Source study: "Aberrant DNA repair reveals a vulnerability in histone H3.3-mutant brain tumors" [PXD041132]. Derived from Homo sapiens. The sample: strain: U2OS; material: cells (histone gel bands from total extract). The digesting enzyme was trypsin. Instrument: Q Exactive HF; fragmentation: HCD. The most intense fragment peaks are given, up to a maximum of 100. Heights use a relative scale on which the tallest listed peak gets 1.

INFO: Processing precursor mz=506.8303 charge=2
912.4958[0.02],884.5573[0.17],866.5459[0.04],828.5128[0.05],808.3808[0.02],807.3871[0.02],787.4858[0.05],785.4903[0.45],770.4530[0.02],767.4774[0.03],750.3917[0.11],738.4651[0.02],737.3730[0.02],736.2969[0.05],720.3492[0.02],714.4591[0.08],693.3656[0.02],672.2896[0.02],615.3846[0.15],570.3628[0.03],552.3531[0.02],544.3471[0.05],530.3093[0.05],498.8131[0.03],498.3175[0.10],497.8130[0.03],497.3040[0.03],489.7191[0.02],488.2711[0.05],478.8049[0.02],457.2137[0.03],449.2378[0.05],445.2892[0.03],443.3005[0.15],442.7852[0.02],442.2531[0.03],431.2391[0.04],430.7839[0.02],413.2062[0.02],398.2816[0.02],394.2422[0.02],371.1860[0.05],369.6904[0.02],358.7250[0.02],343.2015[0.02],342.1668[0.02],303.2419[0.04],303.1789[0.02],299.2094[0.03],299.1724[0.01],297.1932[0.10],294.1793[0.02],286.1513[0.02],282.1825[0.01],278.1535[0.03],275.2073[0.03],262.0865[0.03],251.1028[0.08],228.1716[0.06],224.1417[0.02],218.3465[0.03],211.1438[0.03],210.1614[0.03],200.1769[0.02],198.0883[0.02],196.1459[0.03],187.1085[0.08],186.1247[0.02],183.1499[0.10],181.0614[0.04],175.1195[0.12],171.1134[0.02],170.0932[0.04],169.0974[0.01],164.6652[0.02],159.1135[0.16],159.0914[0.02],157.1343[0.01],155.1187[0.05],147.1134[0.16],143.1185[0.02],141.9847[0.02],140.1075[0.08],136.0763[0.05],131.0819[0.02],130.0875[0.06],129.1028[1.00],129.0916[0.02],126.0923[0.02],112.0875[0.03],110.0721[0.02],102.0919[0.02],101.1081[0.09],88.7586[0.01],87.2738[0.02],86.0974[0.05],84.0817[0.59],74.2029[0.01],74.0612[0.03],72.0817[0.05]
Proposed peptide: KVAVATPAKK, 99%
Formula: C46H85N13O12; Calculated monoisotopic mass: 1011.6441 Da; Intensity explained: 60%; Bonds covered: 8 of 9; Protein's organism: Homo sapiens; Measured neutral mass: 1011.646 Da; Stretches of unproven order: P7-A8
Annotation: y1-H2O at 129.1028, imm. K-NH3 at 84.0817, y8 at 785.4903, y9 at 884.5573, y1 at 147.1134, y4 at 443.3005, y6 at 615.3846, PAK internal at 297.1932, prec-NH3(2+) at 498.3175, a1 at 101.1081, y7 at 714.4591, y1-NH3 at 130.0875, b2 at 228.1716, y5 at 544.3471, imm. V at 72.0817, b9 at 866.5459, b6 at 570.3628, b2-NH3 at 211.1438, y2 at 275.2073, b3 at 299.2094, y8-H2O at 767.4774, b2-H2O at 210.1614, imm. T at 74.0612, b6-H2O at 552.3531, AVAT internal at 343.2015, a2 at 200.1769, b8 at 738.4651, y9(2+) at 442.7852, b4 at 398.2816, b3-NH3 at 282.1825